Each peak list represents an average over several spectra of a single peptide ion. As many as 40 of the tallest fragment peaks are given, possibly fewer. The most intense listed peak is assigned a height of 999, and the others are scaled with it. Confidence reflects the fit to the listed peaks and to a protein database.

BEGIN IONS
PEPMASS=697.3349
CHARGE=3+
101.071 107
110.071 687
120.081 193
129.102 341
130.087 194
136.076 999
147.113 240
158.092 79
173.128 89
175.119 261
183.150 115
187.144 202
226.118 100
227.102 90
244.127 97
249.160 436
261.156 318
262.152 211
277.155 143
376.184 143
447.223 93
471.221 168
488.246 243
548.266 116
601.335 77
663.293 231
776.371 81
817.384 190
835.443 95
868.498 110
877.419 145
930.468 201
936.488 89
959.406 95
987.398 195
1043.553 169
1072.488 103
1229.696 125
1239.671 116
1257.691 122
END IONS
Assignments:
- y1 +K, 147.113
- y2 +N, 261.156
- y3 +D, 376.184
- y4 +A, 447.223
- y5 +T, 548.266
- y6 +D, 663.293
- y7 +I, 776.371
- y8 +T, 877.419
- b2 +LY, 277.155
- b9, 987.398
- y1-H2O, 129.102
- y1-NH3, 130.087
- y2-NH3, 244.127
- a2, 249.160
- a9, 959.406
- Y immonium, 136.076
Likeliest peptide: LYTTNADGELITIDTADNK, carrying a sodium ion in place of a proton (+21.982 Da) at an undetermined site
Estimated confidence: near certain
Source protein: Uncharacterized protein YncE (yncE, P76116)

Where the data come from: Derived from Escherichia coli. Frag. method: HCD.